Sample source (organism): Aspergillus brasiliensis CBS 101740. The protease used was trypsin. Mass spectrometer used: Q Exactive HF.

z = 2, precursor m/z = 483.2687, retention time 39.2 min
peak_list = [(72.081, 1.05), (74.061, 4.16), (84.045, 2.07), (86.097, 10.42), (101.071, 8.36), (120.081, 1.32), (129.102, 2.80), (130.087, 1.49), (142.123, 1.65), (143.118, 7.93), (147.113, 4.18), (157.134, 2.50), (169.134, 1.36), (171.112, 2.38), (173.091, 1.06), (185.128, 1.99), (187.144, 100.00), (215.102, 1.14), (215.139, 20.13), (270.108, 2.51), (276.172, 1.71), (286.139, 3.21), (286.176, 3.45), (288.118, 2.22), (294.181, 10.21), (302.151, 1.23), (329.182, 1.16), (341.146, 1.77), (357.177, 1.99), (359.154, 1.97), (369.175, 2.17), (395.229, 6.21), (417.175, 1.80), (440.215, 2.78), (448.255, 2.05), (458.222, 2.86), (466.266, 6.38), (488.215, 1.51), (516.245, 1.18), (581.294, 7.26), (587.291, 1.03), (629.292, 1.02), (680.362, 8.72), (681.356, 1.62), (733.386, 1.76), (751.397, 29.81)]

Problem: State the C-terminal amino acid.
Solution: It is lysine (K).

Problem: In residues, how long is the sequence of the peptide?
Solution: The peptide is 9 residues long.

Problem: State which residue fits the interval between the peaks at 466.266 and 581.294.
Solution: Spacing 115.028 -> aspartate (D), residue mass 115.027.

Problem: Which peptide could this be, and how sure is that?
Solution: TLAVDATFK
Estimated confidence: near certain
Could also be: nothing close

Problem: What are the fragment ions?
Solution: 187.144 a2, 751.397 y7, 215.139 b2, 86.097 imm L/I, 294.181 y2, 680.362 y6, 143.118 AV-CO internal, 581.294 y5, 466.266 y4, 395.229 y3, 147.113 y1, 74.061 a1, 286.176 b3, 286.139 AVD internal, 129.102 y1-H2O, 270.108 DAT-H2O internal, 157.134 LA-CO internal, 171.112 AV internal, 288.118 DAT internal, 448.255 y4-H2O, 185.128 LA internal, 357.177 AVDA internal, 733.386 y7-H2O, 276.172 y2-H2O, 130.087 y1-NH3, 120.081 imm F, 215.102 VD internal, 173.091 AT internal, 72.081 imm V

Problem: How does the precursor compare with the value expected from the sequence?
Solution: With a calculated m/z of 483.2687, the error comes to -0.1 ppm.

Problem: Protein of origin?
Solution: Transketolase (ASPBRDRAFT_194499, A0A1L9UPI5), residues 16 to 24.